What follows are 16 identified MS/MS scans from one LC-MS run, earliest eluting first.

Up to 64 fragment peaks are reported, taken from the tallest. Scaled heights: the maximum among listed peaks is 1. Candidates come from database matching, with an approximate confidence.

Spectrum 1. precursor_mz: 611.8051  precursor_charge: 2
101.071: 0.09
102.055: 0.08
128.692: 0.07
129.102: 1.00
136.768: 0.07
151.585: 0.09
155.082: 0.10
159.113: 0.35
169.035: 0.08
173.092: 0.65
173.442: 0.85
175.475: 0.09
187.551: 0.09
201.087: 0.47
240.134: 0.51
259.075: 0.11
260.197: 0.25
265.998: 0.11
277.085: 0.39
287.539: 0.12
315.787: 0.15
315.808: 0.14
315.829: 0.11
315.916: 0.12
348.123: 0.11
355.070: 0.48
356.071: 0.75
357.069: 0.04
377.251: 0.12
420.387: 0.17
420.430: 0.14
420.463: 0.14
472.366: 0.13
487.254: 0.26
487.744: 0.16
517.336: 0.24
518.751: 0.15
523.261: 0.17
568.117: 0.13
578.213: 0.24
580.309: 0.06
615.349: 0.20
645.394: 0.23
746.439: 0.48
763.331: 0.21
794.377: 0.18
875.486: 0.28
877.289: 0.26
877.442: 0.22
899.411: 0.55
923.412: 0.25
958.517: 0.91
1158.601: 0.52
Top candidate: AEM[+15.9949]ETQKEKI
Estimated confidence: 99%
Molecular formula: C50H87N13O20S
Precursor error: +3.7 ppm
Source protein: Structural maintenance of chromosomes protein 4 (SMC4, Q9NTJ3)
Protein's organism: Homo sapiens
Peak identities:
260.197,y2+
517.336,y4+
645.394,y5+
746.439,y6+
875.486,y7+
201.087,b2+
348.123,b3+
578.213,b5+
958.517,y8-CH4SO+
899.411,b8-CH4SO+
173.092,a2+
487.254,int. ETQK
101.071,Q immonium
102.055,E immonium

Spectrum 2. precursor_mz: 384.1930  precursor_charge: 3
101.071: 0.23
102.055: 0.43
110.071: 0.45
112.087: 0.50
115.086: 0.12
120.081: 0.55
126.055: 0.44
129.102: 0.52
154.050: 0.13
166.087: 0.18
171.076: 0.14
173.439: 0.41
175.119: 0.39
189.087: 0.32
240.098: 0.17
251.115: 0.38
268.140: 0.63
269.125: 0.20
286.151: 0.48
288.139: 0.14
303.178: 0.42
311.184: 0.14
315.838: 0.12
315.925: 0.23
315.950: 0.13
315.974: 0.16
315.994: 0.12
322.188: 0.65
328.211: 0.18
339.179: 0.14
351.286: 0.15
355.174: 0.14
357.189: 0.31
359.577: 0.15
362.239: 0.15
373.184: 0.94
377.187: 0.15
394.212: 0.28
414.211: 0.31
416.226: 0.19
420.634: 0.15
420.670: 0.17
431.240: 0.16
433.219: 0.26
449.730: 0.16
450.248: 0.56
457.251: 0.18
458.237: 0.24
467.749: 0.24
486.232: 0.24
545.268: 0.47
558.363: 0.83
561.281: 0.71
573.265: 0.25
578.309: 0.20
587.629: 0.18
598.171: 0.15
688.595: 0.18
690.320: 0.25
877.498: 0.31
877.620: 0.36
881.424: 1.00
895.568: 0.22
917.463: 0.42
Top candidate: SERAEQQRF
Estimated confidence: 99%
Molecular formula: C47H75N17O17
Precursor error: +3.9 ppm
Source protein: Troponin T, slow skeletal muscle (TNNT1, P13805)
Protein's organism: Homo sapiens
Peak identities:
166.087,y1+
322.188,y2+
450.248,y3+
578.309,y4+
467.749,y7++
373.184,b3+
573.265,b5+
433.219,y3-NH3+
561.281,y4-NH3+
690.320,y5-NH3+
917.463,y7-NH3+
355.174,b3-H2O+
189.087,a2+
545.268,a5+
339.179,int. ERA-H2O
357.189,int. ERA
486.232,int. ERAE
101.071,Q immonium
102.055,E immonium
112.087,R-NH3 immonium
120.081,F immonium

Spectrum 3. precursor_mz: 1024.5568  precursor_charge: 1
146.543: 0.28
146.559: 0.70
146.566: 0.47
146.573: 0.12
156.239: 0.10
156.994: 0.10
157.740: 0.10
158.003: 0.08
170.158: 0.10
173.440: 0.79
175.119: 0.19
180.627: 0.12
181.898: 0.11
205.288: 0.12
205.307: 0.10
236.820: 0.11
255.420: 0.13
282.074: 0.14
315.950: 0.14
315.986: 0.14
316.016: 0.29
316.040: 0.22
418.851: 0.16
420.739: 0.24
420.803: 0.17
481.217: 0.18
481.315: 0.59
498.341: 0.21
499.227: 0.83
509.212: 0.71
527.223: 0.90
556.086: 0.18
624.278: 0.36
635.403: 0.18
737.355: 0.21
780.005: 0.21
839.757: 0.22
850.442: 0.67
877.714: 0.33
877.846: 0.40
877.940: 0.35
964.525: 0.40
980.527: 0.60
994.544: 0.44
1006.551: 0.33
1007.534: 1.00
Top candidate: STNSHPILR
Estimated confidence: 98%
Molecular formula: C43H73N15O14
Precursor error: +3.3 ppm
Source protein: F-box only protein 11 (FBXO11, Q86XK2)
Protein's organism: Homo sapiens
Peak identities:
175.119,y1+
498.341,y4+
635.403,y5+
527.223,b5+
624.278,b6+
737.355,b7+
850.442,b8+
481.315,y4-NH3+
509.212,b5-H2O+
499.227,a5+
1006.551,prec-H2O+
1007.534,prec-NH3+

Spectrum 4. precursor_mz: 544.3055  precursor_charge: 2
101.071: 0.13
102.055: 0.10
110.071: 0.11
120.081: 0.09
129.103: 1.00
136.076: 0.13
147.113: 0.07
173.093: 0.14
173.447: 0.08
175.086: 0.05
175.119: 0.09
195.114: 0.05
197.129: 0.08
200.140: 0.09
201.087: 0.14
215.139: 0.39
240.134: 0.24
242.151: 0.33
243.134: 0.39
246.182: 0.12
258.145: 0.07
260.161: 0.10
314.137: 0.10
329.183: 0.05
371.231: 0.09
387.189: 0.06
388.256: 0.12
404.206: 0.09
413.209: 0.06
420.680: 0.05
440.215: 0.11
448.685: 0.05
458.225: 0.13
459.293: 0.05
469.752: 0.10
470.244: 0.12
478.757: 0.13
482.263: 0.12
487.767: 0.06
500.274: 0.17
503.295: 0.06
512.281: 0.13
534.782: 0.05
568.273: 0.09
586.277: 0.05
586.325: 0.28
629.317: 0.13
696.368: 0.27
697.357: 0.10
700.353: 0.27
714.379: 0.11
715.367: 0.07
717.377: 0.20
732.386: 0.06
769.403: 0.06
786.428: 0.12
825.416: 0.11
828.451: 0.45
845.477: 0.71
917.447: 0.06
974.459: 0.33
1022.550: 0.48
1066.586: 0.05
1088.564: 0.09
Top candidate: LEKEEAKQI
Estimated confidence: 99%
Molecular formula: C47H82N12O17
Precursor error: +4.0 ppm
Source protein: cAMP-dependent protein kinase type I-alpha regulatory subunit (PRKAR1A, P10644)
Protein's organism: Homo sapiens
Peak identities:
260.161,y2+
388.256,y3+
459.293,y4+
717.377,y6+
845.477,y7+
487.767,y8++
243.134,b2+
371.231,b3+
500.274,b4+
629.317,b5+
700.353,b6+
828.451,b7+
478.757,b8++
242.151,y2-H2O+
482.263,b4-H2O+
469.752,b8-H2O++
470.244,b8-NH3++
215.139,a2+
329.183,int. EAK
387.189,int. EKE
458.225,int. KEEA
101.071,Q immonium
102.055,E immonium

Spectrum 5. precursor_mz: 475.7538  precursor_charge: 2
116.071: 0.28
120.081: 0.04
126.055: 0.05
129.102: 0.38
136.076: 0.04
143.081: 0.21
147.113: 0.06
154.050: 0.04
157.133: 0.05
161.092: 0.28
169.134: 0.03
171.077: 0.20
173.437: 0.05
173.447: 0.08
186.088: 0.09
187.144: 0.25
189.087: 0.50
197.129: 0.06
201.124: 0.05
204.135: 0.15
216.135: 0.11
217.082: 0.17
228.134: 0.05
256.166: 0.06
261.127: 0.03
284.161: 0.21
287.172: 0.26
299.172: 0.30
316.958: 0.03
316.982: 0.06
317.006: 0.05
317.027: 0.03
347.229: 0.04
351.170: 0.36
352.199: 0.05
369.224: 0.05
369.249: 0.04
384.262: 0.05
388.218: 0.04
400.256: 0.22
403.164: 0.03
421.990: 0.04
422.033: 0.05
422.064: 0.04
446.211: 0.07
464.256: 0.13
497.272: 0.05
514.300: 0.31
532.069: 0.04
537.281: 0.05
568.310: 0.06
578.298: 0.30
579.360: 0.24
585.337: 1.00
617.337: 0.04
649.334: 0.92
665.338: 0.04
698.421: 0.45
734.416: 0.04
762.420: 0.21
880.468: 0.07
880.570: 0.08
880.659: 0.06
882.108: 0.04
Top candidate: STIANLM[+15.9949]GK
Estimated confidence: 99%
Molecular formula: C39H71N11O14S
Precursor error: +2.9 ppm
Source protein: Dystonin (DST, Q03001)
Protein's organism: Homo sapiens
Peak identities:
147.113,y1+
204.135,y2+
351.170,y3+
464.256,y4+
578.298,y5+
649.334,y6+
762.420,y7+
189.087,b2+
129.102,y1-H2O+
287.172,y3-CH4SO+
400.256,y4-CH4SO+
514.300,y5-CH4SO+
585.337,y6-CH4SO+
698.421,y7-CH4SO+
171.077,b2-H2O+
284.161,b3-H2O+
161.092,a2+
299.172,int. IAN
446.211,int. ANLM[+15.9949]

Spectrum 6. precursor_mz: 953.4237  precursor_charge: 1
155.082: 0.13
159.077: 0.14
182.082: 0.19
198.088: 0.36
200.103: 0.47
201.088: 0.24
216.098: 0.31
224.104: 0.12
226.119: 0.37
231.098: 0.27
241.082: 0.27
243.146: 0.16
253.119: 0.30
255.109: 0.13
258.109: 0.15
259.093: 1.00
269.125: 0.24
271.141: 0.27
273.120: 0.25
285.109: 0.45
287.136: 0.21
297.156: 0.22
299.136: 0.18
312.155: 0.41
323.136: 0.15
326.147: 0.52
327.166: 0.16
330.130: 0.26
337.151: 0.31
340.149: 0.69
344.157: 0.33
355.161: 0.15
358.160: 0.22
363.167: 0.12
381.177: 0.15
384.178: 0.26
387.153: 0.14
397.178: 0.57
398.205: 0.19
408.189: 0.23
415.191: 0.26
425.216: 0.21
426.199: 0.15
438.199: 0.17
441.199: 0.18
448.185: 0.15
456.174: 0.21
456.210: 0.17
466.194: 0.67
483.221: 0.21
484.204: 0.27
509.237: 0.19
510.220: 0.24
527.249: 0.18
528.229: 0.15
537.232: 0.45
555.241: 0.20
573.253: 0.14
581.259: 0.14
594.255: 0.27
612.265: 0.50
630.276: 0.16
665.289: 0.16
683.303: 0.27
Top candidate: EEVGSAGAAY
Estimated confidence: 99%
Molecular formula: C40H60N10O17
Precursor error: +2.8 ppm
Source protein: Germinal-center associated nuclear protein (MCM3AP, O60318)
Protein's organism: Homo sapiens
Peak identities:
182.082,y1+
253.119,y2+
381.177,y4+
259.093,b2+
358.160,b3+
573.253,b6+
630.276,b7+
363.167,y4-H2O+
484.204,b5-H2O+
555.241,b6-H2O+
612.265,b7-H2O+
683.303,b8-H2O+
231.098,a2+
198.088,int. GSA-H2O
200.103,int. AGA
216.098,int. GSA
271.141,int. AGAA
273.120,int. GSAG
287.136,int. SAGA

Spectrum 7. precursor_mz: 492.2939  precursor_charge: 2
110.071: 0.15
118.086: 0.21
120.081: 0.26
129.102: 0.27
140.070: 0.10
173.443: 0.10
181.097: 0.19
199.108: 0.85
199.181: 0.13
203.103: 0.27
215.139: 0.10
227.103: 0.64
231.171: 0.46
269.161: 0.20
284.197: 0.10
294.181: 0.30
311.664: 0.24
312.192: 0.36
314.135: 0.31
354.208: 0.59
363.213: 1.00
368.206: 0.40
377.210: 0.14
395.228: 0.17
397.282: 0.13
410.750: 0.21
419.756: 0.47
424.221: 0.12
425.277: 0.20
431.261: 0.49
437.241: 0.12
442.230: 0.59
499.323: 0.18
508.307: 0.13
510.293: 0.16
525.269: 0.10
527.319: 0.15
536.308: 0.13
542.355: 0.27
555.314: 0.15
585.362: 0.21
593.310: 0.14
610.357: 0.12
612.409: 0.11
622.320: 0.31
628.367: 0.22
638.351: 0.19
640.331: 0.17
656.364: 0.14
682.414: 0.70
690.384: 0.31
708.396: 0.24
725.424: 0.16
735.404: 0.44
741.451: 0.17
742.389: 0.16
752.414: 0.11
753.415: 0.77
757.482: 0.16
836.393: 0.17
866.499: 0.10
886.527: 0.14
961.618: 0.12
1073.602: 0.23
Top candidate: PESKPTILV
Estimated confidence: 99%
Molecular formula: C45H78N10O14
Precursor error: +3.4 ppm
Source protein: RRP15-like protein (RRP15, Q9Y3B9)
Protein's organism: Homo sapiens
Peak identities:
118.086,y1+
231.171,y2+
542.355,y5+
757.482,y7+
886.527,y8+
227.103,b2+
314.135,b3+
442.230,b4+
640.331,b6+
753.415,b7+
377.210,b7++
866.499,b8+
424.221,b4-H2O+
622.320,b6-H2O+
311.664,b6-H2O++
735.404,b7-H2O+
368.206,b7-H2O++
199.108,a2+
725.424,a7+
294.181,int. PTI-H2O
312.192,int. PTI
425.277,int. PTIL

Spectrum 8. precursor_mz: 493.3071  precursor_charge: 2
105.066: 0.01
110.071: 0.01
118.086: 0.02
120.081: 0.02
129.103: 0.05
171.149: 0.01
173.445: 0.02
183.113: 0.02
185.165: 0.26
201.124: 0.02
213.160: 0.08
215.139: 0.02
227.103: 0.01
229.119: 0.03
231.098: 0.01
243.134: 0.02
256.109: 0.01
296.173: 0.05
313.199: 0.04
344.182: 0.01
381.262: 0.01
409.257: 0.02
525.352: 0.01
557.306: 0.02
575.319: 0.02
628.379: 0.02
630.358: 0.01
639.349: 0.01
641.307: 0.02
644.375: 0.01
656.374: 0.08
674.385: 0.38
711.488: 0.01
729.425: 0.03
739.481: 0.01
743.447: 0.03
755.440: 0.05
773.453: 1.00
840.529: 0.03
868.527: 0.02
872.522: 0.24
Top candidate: IVVGRITEV
Estimated confidence: 99%
Molecular formula: C44H80N12O13
Precursor error: +2.9 ppm
Source protein: Exosome complex component RRP4 (EXOSC2, Q13868)
Protein's organism: Homo sapiens
Peak identities:
118.086,y1+
674.385,y6+
773.453,y7+
872.522,y8+
213.160,b2+
525.352,b5+
739.481,b7+
868.527,b8+
229.119,y2-H2O+
656.374,y6-H2O+
755.440,y7-H2O+
185.165,a2+
711.488,a7+
840.529,a8+
215.139,int. IT
231.098,int. TE
313.199,int. VGR
344.182,int. ITE

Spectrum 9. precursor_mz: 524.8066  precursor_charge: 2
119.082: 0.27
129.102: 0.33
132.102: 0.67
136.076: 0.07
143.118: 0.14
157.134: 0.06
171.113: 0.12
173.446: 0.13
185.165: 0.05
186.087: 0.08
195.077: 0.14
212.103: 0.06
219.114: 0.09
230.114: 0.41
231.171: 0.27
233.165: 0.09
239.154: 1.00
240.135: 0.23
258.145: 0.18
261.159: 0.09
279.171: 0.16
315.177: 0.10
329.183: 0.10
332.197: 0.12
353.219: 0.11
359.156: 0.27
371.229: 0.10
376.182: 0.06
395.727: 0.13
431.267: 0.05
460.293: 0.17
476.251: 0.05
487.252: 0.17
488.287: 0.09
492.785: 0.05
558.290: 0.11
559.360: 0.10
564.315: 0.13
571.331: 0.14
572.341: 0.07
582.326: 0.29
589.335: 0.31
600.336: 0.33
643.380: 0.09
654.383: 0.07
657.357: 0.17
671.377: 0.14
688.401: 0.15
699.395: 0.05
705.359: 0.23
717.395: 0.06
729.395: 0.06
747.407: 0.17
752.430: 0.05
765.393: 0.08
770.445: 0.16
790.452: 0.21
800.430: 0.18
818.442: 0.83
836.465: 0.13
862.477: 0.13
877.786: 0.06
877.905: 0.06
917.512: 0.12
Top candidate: TQEKIFAVL
Estimated confidence: 99%
Molecular formula: C49H81N11O14
Precursor error: +2.1 ppm
Source protein: AF4/FMR2 family member 1 (AFF1, P51825)
Protein's organism: Homo sapiens
Peak identities:
132.102,y1+
231.171,y2+
230.114,b2+
359.156,b3+
487.252,b4+
600.336,b5+
747.407,b6+
818.442,b7+
917.512,b8+
431.267,y4-H2O+
212.103,b2-H2O+
582.326,b5-H2O+
729.395,b6-H2O+
800.430,b7-H2O+
572.341,a5+
790.452,a7+
332.197,int. IFA
353.219,int. EKI-H2O
371.229,int. EKI
460.293,int. KIFA

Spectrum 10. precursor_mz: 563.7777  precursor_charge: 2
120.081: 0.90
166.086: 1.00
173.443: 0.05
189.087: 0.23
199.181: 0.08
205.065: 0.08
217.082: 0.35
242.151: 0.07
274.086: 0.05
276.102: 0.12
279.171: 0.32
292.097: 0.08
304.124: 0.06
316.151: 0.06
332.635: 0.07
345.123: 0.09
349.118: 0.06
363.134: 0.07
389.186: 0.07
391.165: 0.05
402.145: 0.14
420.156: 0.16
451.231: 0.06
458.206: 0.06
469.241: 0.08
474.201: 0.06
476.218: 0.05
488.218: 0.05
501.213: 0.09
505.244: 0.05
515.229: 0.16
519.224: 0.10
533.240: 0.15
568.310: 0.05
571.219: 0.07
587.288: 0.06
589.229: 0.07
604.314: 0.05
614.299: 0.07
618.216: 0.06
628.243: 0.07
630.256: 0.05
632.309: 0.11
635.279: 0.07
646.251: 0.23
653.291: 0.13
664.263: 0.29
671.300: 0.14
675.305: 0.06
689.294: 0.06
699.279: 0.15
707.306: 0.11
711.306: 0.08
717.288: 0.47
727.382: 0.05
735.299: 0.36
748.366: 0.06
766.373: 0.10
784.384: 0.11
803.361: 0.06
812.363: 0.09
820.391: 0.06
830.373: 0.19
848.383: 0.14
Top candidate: SEVGSM[+15.9949]GALLF
Estimated confidence: 99%
Molecular formula: C49H79N11O17S
Precursor error: +2.9 ppm
Source protein: Protein transport protein Sec61 subunit alpha isoform 1 (SEC61A1, P61619)
Protein's organism: Homo sapiens
Peak identities:
166.086,y1+
279.171,y2+
217.082,b2+
316.151,b3+
664.263,b7+
735.299,b8+
848.383,b9+
589.229,b6-H2O+
646.251,b7-H2O+
671.300,b8-CH4SO+
717.288,b8-H2O+
784.384,b9-CH4SO+
830.373,b9-H2O+
189.087,a2+
707.306,a8+
820.391,a9+
205.065,int. M[+15.9949]G
242.151,int. GAL
274.086,int. GSM[+15.9949]-H2O
276.102,int. M[+15.9949]GA
292.097,int. GSM[+15.9949]
349.118,int. GSM[+15.9949]G
363.134,int. SM[+15.9949]GA
389.186,int. M[+15.9949]GAL
391.165,int. VGSM[+15.9949]
120.081,F immonium

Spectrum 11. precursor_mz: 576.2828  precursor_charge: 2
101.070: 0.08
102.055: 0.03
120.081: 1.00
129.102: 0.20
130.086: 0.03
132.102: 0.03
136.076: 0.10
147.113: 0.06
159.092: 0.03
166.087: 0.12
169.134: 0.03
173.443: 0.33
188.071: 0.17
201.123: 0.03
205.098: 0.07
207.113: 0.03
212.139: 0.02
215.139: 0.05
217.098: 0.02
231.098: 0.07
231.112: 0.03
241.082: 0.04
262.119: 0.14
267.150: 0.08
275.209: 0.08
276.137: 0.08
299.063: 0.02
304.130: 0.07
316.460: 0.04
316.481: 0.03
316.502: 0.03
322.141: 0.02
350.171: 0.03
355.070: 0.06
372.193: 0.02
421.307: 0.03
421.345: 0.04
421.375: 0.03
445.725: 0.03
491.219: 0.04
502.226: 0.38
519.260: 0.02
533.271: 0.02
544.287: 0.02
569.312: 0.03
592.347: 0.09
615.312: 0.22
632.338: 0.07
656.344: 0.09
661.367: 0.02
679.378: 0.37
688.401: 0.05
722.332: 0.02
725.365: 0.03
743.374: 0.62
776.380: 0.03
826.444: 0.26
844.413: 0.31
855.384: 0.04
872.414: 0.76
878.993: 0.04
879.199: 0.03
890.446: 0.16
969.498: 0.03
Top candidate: GGFFSSFM[+15.9949]KK
Estimated confidence: 99%
Molecular formula: C54H78N12O14S
Precursor error: +2.5 ppm
Source protein: Tyrosine-protein kinase ABL2 (ABL2, P42684)
Protein's organism: Homo sapiens
Peak identities:
147.113,y1+
275.209,y2+
569.312,y4+
656.344,y5+
743.374,y6+
372.193,y6++
890.446,y7+
445.725,y7++
519.260,y8++
262.119,b3+
129.102,y1-H2O+
130.086,y1-NH3+
592.347,y5-CH4SO+
679.378,y6-CH4SO+
725.365,y6-H2O+
826.444,y7-CH4SO+
544.287,prec-CH4SO++
304.130,int. FSS-H2O
322.141,int. FSS
120.081,F immonium

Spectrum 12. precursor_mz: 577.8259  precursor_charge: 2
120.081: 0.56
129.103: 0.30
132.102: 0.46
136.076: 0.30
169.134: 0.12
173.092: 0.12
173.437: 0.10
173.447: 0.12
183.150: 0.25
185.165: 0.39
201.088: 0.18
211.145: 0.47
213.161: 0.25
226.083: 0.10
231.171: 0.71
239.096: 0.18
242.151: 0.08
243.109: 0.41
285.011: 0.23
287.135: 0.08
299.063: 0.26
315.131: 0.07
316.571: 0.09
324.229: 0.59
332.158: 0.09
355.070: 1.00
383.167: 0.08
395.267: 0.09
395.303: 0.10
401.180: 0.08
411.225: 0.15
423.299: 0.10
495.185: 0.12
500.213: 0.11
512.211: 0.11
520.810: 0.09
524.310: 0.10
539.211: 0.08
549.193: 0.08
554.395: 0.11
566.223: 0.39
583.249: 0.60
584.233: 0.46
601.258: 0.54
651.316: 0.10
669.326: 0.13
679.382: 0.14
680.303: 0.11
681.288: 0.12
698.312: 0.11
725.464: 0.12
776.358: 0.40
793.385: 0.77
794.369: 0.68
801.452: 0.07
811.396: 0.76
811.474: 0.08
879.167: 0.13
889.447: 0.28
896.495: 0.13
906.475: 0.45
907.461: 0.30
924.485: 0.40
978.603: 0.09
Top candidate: AENQGTPLLVI
Estimated confidence: 99%
Molecular formula: C51H87N13O17
Precursor error: +2.6 ppm
Source protein: ADP-ribosylation factor-like protein 4C (ARL4C, P56559)
Protein's organism: Homo sapiens
Peak identities:
132.102,y1+
231.171,y2+
554.395,y5+
201.088,b2+
315.131,b3+
500.213,b5+
601.258,b6+
698.312,b7+
811.396,b8+
924.485,b9+
213.161,y2-H2O+
583.249,b6-H2O+
584.233,b6-NH3+
680.303,b7-H2O+
681.288,b7-NH3+
793.385,b8-H2O+
794.369,b8-NH3+
906.475,b9-H2O+
907.461,b9-NH3+
173.092,a2+
287.135,a3+
183.150,int. PL-CO
211.145,int. PL
243.109,int. NQ
324.229,int. PLL
401.180,int. NQGT
423.299,int. PLLV

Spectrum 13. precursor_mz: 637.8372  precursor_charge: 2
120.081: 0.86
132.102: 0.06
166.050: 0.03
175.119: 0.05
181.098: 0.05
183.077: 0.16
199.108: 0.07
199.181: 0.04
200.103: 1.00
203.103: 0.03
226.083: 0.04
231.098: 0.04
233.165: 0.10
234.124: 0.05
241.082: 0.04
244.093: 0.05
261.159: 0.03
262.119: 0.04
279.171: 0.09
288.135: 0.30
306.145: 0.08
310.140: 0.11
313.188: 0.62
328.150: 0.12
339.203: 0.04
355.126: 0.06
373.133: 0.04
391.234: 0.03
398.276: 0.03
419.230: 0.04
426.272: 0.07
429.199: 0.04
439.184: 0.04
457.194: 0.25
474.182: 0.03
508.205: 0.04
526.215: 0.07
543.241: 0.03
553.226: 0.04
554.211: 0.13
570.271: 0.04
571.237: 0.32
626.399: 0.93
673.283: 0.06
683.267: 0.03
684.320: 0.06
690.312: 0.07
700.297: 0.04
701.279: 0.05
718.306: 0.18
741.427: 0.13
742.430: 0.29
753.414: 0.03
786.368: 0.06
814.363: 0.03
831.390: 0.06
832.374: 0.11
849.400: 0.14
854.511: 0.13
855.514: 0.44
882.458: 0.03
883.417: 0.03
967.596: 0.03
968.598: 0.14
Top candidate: AQILPTEENFL
Estimated confidence: 99%
Molecular formula: C58H91N13O19
Precursor error: +3.5 ppm
Source protein: Calretinin (CALB2, P22676)
Protein's organism: Homo sapiens
Peak identities:
132.102,y1+
279.171,y2+
849.400,y7+
200.103,b2+
313.188,b3+
426.272,b4+
753.414,b7+
882.458,b8+
261.159,y2-H2O+
831.390,y7-H2O+
832.374,y7-NH3+
183.077,b2-NH3+
398.276,a4+
310.140,int. PTE-H2O
328.150,int. PTE
355.126,int. EEN-H2O
373.133,int. EEN
457.194,int. PTEE
474.182,int. TEEN
571.237,int. PTEEN
718.306,int. PTEENF
120.081,F immonium

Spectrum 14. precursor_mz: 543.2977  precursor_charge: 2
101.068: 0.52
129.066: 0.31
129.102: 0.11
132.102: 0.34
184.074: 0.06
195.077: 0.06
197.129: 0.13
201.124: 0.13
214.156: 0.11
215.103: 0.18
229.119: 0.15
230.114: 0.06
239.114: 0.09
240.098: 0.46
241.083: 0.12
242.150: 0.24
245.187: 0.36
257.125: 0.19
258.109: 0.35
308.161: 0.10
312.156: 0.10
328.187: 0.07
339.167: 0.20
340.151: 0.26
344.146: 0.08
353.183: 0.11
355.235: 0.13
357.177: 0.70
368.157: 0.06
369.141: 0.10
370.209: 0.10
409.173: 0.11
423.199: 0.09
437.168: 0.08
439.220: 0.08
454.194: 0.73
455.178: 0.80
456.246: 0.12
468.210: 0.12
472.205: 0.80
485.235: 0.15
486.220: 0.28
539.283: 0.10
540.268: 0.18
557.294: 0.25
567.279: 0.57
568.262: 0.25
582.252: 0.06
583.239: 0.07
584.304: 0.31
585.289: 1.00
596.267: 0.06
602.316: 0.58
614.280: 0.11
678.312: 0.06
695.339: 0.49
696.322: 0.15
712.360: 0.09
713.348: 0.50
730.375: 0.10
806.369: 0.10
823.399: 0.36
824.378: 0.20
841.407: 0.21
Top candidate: QEVDLQQLI
Estimated confidence: 99%
Molecular formula: C47H80N12O17
Precursor error: +4.1 ppm
Source protein: Gasdermin-E (GSDME, O60443)
Protein's organism: Homo sapiens
Peak identities:
132.102,y1+
245.187,y2+
258.109,b2+
357.177,b3+
472.205,b4+
585.289,b5+
713.348,b6+
841.407,b7+
355.235,y3-H2O+
240.098,b2-H2O+
241.083,b2-NH3+
339.167,b3-H2O+
340.151,b3-NH3+
454.194,b4-H2O+
455.178,b4-NH3+
567.279,b5-H2O+
568.262,b5-NH3+
695.339,b6-H2O+
696.322,b6-NH3+
823.399,b7-H2O+
824.378,b7-NH3+
230.114,a2+
557.294,a5+
201.124,int. EV-CO
214.156,int. LQ-CO
215.103,int. VD
229.119,int. EV
242.150,int. LQ
257.125,int. QQ
328.187,int. VDL
344.146,int. EVD
370.209,int. LQQ
456.246,int. VDLQ
485.235,int. DLQQ

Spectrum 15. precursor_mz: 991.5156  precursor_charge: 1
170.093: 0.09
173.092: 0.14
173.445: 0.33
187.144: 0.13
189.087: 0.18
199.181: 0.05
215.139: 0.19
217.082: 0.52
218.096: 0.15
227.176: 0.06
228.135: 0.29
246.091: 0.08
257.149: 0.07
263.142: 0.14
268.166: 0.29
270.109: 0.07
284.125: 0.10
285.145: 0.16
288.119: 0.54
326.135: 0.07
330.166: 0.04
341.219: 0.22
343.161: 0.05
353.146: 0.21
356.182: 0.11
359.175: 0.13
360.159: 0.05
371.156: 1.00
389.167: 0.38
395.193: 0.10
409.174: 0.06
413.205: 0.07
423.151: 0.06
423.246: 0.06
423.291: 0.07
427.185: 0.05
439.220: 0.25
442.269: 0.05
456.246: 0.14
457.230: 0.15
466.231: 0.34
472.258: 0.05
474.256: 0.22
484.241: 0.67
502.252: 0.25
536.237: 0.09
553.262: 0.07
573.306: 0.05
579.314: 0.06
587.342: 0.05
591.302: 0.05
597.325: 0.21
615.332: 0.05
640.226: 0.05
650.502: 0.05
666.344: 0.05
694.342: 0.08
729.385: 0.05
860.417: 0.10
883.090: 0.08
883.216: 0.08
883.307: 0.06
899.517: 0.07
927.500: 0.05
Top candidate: SEATLLNML
Estimated confidence: 99%
Molecular formula: C42H74N10O15S
Precursor error: +2.8 ppm
Peak identities:
263.142,y2+
217.082,b2+
288.119,b3+
389.167,b4+
502.252,b5+
615.332,b6+
729.385,b7+
860.417,b8+
359.175,y3-H2O+
472.258,y4-H2O+
371.156,b4-H2O+
484.241,b5-H2O+
597.325,b6-H2O+
189.087,a2+
474.256,a5+
587.342,a6+
173.092,int. AT
187.144,int. TL-CO
199.181,int. LL-CO
215.139,int. TL
218.096,int. NM-CO
227.176,int. LL
228.135,int. LN
246.091,int. NM
341.219,int. LLN
442.269,int. TLLN

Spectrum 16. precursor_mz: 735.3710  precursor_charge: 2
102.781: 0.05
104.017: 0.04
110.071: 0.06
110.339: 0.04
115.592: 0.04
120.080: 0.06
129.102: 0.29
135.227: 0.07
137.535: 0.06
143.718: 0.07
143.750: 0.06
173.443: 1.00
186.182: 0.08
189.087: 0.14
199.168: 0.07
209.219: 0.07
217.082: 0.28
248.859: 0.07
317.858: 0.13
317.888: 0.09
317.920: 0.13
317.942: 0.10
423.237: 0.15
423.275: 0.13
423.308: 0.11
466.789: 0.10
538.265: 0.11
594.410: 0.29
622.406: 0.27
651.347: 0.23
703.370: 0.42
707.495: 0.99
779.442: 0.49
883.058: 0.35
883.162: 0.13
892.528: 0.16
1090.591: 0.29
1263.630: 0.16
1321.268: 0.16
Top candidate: SEVDM[+15.9949]LKIRSEF
Estimated confidence: 90%
Molecular formula: C63H104N16O22S
Precursor error: +2.9 ppm
Peak identities:
538.265,y4+
651.347,y5+
779.442,y6+
892.528,y7+
217.082,b2+
1090.591,y9-CH4SO+
189.087,a2+
703.370,prec-CH4SO++
120.080,F immonium

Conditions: Biological source: Homo sapiens. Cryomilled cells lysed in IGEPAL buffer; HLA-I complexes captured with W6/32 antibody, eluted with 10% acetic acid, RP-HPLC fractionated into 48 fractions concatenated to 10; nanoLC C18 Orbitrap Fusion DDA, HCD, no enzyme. No protease was used to prepare these peptides. Analysis was carried out on Orbitrap Fusion.